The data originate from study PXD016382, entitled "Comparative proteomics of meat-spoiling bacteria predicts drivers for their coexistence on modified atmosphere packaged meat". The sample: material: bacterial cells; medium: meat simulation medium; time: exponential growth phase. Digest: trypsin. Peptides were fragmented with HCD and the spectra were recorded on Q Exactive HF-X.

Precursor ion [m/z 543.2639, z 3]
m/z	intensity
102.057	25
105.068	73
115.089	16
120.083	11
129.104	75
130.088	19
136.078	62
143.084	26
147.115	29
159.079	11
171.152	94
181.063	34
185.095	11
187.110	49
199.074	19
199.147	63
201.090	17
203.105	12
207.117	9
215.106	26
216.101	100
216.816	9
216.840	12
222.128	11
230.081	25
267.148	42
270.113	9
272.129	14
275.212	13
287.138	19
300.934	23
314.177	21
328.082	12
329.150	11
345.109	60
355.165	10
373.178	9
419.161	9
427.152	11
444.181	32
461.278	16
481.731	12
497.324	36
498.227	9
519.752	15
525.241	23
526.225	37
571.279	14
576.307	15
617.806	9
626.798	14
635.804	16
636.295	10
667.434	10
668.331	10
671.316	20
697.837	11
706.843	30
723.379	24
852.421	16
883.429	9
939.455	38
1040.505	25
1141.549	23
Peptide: SQAAETTSEFDK[Carbamidomethyl]EK
Match confidence: uncertain, 60%
Lower-ranked matches: SQAAETTSEFDKE[Carbamidomethyl]K, outside chance, 10%
Measured neutral mass: 1626.770 Da
Fragment ions under the best match: b2 = 216.101 | y1-H2O = 129.104 | y7 = 939.455 | y12 2+ = 706.843 | y1 = 147.115 | Imm-E = 102.057 | y8 = 1040.505 | y5 = 723.379 | y9 = 1141.549 | y11 2+ = 671.316 | b3 = 287.138 | y1-NH3 = 130.088 | b2-NH3 = 199.074 | y6 = 852.421 | y10 2+ = 635.804 | y3 = 461.278 | y4 = 576.307 | internal-AAE = 272.129 | y9 2+ = 571.279 | y10-H2O 2+ = 626.798 | Imm-F = 120.083 | y12-H2O 2+ = 697.837 | internal-AAET = 373.178 | b3-NH3 = 270.113